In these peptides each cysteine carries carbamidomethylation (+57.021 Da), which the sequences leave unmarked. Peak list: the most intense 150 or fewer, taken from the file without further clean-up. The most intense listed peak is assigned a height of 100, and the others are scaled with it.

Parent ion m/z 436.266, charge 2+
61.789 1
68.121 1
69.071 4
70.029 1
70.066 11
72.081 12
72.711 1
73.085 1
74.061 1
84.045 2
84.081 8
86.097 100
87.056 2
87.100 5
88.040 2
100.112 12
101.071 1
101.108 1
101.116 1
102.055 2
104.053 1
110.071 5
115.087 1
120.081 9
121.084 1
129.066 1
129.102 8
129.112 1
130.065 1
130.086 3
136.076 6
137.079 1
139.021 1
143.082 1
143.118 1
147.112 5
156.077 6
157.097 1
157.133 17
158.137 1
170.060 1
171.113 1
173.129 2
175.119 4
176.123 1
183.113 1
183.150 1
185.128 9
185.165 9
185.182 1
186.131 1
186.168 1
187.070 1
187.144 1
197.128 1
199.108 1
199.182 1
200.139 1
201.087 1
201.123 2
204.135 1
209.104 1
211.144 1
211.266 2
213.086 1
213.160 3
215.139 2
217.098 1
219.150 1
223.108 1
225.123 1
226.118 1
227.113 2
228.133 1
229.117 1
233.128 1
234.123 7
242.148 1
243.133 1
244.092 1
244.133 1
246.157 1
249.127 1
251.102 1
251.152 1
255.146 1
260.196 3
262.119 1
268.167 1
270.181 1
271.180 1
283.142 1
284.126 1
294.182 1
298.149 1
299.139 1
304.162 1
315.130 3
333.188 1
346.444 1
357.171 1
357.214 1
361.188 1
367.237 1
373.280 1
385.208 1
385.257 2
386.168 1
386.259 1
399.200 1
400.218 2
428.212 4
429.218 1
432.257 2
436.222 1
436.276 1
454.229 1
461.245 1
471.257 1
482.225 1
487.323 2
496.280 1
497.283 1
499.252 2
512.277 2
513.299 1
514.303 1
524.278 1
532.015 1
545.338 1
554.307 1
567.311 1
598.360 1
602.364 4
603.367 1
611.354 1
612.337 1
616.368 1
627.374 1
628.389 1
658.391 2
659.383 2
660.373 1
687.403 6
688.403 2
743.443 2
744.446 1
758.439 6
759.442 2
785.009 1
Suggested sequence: IAAENILK
Reliability: tentative, 50%
Next best: ALAENILK (tentative, 40%); IAGEQLIK (speculative, 5%)
More than one sequence is compatible with the scan.
Assignments, assuming the first:
ion	m/z
immonium E-H2O	84.045
immonium K-NH3	84.081
immonium L/I	86.097
immonium N	87.056
immonium L/I 13C	87.100
immonium K	101.108
immonium E	102.055
internal-AA-CO	115.087
y1-H2O	129.102
y1-NH3	130.086
internal-AA	143.082
y1	147.112
a2	157.133
a2 13C	158.137
b2	185.128
b2 13C	186.131
internal-NI-CO	200.139
internal-AE	201.087
internal-NI	228.133
internal-EN	244.092
y2	260.196
internal-AEN	315.130
a4	357.214
y3	373.280
b4	385.208
internal-AAEN	386.168
internal-AENI	428.212
internal-AENI 13C	429.218
a5	471.257
b5-NH3	482.225
y4	487.323
b5	499.252
y5-H2O	598.360
b6	612.337
y5	616.368
y6	687.403
y6 13C	688.403
y7	758.439
y7 13C	759.442

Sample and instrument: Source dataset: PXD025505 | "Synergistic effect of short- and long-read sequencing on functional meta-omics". The study compares short-read, long-read and hybrid metagenomic assemblies for gene and protein prediction. For one human fecal sample from a healthy volunteer, metatranscriptomic and metaproteomic data were used to check the metagenome-based protein predictions. The single metaproteomic run is searched against the predicted protein databases. Experimental condition: organism: human gut metagenome; material: feces; clinical group: healthy; extract: protein fraction from sequential DNA/RNA/protein extraction, in-gel tryptic digest. Proteins were proteolysed with trypsin. Spectrometer: Q Exactive HF.